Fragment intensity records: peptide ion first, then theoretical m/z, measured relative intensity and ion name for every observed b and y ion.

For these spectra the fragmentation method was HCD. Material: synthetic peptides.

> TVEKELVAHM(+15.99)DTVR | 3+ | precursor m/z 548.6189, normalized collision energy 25
175.1190 6 y1
201.1234 26 b2
330.1660 2 b3
375.2350 3 y3
387.6818 12 y6++
423.2003 9 y7++
472.7346 7 y8++
490.2620 8 y4
504.2797 9 b9++
529.2766 10 y9++
577.7974 6 b10++
593.7979 19 y10++
635.3108 3 b11++
637.2974 14 y5
657.8453 25 y11++
722.3666 100 y12++
771.9009 2 y13++
774.3563 6 y6
799.4560 3 b7
845.3934 7 y7
870.4931 6 b8

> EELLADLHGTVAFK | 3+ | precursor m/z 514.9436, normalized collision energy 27
147.1128 10 y1
259.0925 9 b2
294.1812 5 y2
372.1765 2 b3
380.2110 12 y7++
436.7531 20 y8++
494.2665 19 y9++
529.7851 100 y10++
586.3271 70 y11++
622.3559 13 y6
642.8691 31 y12++
707.3904 3 y13++
759.4148 10 y7
1058.5629 3 y10

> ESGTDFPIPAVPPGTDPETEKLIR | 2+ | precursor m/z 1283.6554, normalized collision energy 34
175.1190 4 y1
217.0819 1 b2
274.1034 2 b3
401.2871 1 y3
490.1780 5 b5
529.3820 7 y4
637.2464 10 b6
658.4246 1 y5
678.3619 5 y12++
726.8883 37 y13++
734.2991 6 b7
759.4723 6 y6
776.4225 1 y14++
847.3832 11 b8
860.4674 3 y16++
944.4360 1 b9
985.5677 100 y8
1015.4731 6 b10
1100.5946 2 y9
1114.5415 6 b11
1258.6637 11 y11
1355.7166 10 y12
1452.7693 98 y13
1551.8376 6 y14
1622.8748 2 y15
1719.9276 27 y16
1930.0645 2 y18

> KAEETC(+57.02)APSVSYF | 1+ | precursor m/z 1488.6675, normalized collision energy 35
200.1394 5 b2
329.1496 3 y2
329.1819 8 b3
458.2245 13 b4
559.2722 14 b5
602.2820 2 y5
699.3348 49 y6
719.3029 25 b6
770.3719 9 y7
790.3400 100 b7
887.3928 8 b8
930.4026 2 y8
974.4247 14 b9
1031.4503 1 y9
1073.4932 24 b10
1160.5253 10 b11
1323.5885 5 b12

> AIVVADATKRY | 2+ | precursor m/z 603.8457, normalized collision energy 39
182.0812 2 y1
185.1284 100 b2
284.1969 40 b3
319.6847 4 y5++
338.1823 8 y2
377.1981 5 y6++
383.2653 2 b4
412.7167 11 y7++
462.2509 7 y8++
466.2773 7 y3
511.7851 3 y9++
567.3250 10 y4
568.3271 2 y10++
638.3621 62 y5
753.3890 32 y6
824.4261 75 y7
923.4945 54 y8
1022.5629 36 y9

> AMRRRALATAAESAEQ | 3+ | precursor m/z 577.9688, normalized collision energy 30
147.0764 63 y1
276.1190 7 y2
336.1978 1 b5++
347.1561 2 y3
549.8193 2 b10++
585.3378 8 b11++
649.8591 24 b12++
693.3751 13 b13++
728.8937 80 b14++
793.4150 100 b15++